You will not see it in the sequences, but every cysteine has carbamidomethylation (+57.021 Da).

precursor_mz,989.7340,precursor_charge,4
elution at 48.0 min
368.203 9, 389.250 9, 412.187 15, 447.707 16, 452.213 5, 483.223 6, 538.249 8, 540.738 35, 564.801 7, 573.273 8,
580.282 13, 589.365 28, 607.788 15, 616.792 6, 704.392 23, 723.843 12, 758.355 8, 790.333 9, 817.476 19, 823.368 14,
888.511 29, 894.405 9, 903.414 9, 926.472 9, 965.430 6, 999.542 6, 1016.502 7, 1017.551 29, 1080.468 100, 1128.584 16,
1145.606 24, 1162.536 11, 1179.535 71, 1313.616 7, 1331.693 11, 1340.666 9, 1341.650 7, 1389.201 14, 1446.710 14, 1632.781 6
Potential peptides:
- NPRPDNEAADVPPEVDHDILESVDSVQEAIDSLNKK: 0.90
Modifications: none
Calculated mass: 3954.9083 Da
Precursor error: -0.4 ppm
Taxon: Echinococcus multilocularis
Neutral mass: 3954.907 Da
Order not fixed by the main ion series: N1-R3, P4-D5, N6-E7, P13-E21, S22-V26, S32-L33, N34-K36
Ions assigned:
368.203 9 = b3, 389.250 9 = y3, 412.187 15 = b7^2, 447.707 16 = b8^2, 452.213 5 = unassigned, 483.223 6 = b9^2, 538.249 8 = int(PPEVD), 540.738 35 = b10^2, 564.801 7 = y10-NH3^2, 573.273 8 = unassigned,
580.282 13 = b5, 589.365 28 = y5, 607.788 15 = unassigned, 616.792 6 = unassigned, 704.392 23 = y6, 723.843 12 = unassigned, 758.355 8 = unassigned, 790.333 9 = unassigned, 817.476 19 = y7, 823.368 14 = b7,
888.511 29 = y8, 894.405 9 = b8, 903.414 9 = unassigned, 926.472 9 = y25^3, 965.430 6 = unassigned, 999.542 6 = y9-H2O, 1016.502 7 = unassigned, 1017.551 29 = y9, 1080.468 100 = b10, 1128.584 16 = y10-NH3,
1145.606 24 = y10, 1162.536 11 = b21^2, 1179.535 71 = b11, 1313.616 7 = unassigned, 1331.693 11 = unassigned, 1340.666 9 = y24^2, 1341.650 7 = unassigned, 1389.201 14 = y25^2, 1446.710 14 = unassigned, 1632.781 6 = unassigned

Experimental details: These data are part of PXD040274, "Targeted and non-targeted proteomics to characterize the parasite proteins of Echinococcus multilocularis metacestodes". The origin of the sample is Echinococcus multilocularis. Experimental condition: material: metacestode vesicle tissue; method: nanoLC C18, Q Exactive, data-dependent label-free. Proteins were subjected to digestion with trypsin. The experiment used HCD for fragmentation.